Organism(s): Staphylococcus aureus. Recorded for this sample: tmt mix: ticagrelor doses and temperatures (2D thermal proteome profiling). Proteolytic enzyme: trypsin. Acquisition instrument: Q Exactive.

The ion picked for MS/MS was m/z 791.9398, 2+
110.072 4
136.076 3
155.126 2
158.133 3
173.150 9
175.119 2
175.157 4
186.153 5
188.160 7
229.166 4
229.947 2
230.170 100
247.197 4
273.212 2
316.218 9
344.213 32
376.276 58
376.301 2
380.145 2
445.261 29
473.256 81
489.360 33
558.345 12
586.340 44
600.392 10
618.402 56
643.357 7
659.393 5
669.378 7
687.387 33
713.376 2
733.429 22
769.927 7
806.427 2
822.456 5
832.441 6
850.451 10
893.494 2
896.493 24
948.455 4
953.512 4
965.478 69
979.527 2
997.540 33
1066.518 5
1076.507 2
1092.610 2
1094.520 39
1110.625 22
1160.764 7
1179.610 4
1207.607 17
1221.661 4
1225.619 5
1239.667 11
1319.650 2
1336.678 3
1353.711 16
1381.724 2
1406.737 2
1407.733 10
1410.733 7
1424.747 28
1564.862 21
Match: [TMT6plex]-NELTYDELK[TMT6plex] (prob. 99%)
Mods: a TMT 6/10/11-plex tag on the N-terminus and a TMT 6/10/11-plex tag on K9
Formula: C65[13C]8H117N13[15N]2O23
Precursor error: -0.3 ppm
Backbone bonds with an ion: 8 of 8
Observed mass: 1581.865 Da
Order not fixed by the main ion series: none
Fragment ions: {"376.276": "y1 +K[TMT6plex]", "489.360": "y2 +L", "618.402": "y3 +E", "733.429": "y4 +D", "896.493": "y5 +Y", "997.540": "y6 +T", "1110.625": "y7 +L", "1239.667": "y8 +E", "344.213": "b1 +[TMT6plex]-N", "473.256": "b2 +E", "586.340": "b3 +L", "687.387": "b4 +T", "850.451": "b5 +Y", "965.478": "b6 +D", "1094.520": "b7 +E", "1207.607": "b8 +L", "600.392": "y3-H2O", "979.527": "y6-H2O", "1092.610": "y7-H2O", "1221.661": "y8-H2O", "669.378": "b4-H2O", "832.441": "b5-H2O", "948.455": "b6-NH3", "1076.507": "b7-H2O", "316.218": "a1", "445.261": "a2", "558.345": "a3", "659.393": "a4", "822.456": "a5", "1179.610": "a8", "380.145": "int. TYD", "136.076": "immonium Y", "230.170": "cleaved tag"}